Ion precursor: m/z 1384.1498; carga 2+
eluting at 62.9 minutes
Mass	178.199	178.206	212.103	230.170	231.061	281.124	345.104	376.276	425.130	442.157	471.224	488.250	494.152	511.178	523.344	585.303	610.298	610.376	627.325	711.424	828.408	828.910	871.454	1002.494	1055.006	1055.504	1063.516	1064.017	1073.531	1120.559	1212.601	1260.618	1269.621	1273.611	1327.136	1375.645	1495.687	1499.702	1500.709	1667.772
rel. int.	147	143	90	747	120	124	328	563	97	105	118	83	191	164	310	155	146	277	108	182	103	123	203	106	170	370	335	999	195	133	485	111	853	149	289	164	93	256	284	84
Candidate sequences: {"DDNPSLPPFERPEAEAMC[Carbamidomethyl]TSFK[TMT6plex]": "99%"}
Mods: carbamidomethylation on C18 and a TMT 6/10/11-plex tag on K22
Formula: C117[13C]4H184N29[15N]O40S2
Calculated mass: 2766.2832 Da
Error: +0.7 ppm
Intensity explained: 60%
Source protein: Albumin (Alb, P07724)
Protein positions: 131-152
Observed mass: 2766.285 Da
Assignments:
- int. NP, 212.103
- cleaved tag, 230.170
- b2+, 231.061
- b3+, 345.104
- y1+, 376.276
- b4-NH3+, 425.130
- b4+, 442.157
- int. PPFE, 471.224
- b5-H2O+, 511.178
- y2+, 523.344
- y3+, 610.376
- int. PPFER, 627.325
- y4+, 711.424
- y12++, 828.408
- y12++ iso1, 828.910
- y5+, 871.454
- y6+, 1002.494
- y16-NH3++, 1055.006
- y16-NH3++ iso1, 1055.504
- y16++, 1063.516
- y7+, 1073.531
- y20-NH3++, 1260.618
- y9+, 1273.611
- p-NH3++, 1375.645
- y11+, 1499.702
- y11+ iso1, 1500.709

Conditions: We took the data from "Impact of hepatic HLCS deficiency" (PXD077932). The sample was taken from Mus musculus. Sample conditions: run type: fraction series; material: liver; genotype: Hlcs floxed; time: 24 h fasted; tmt mix: eGFP-injected control and iCre-injected Hlcs liver knockout; fraction: 18. Digest: trypsin. Fragmentation by HCD; spectra measured on Orbitrap Fusion Lumos.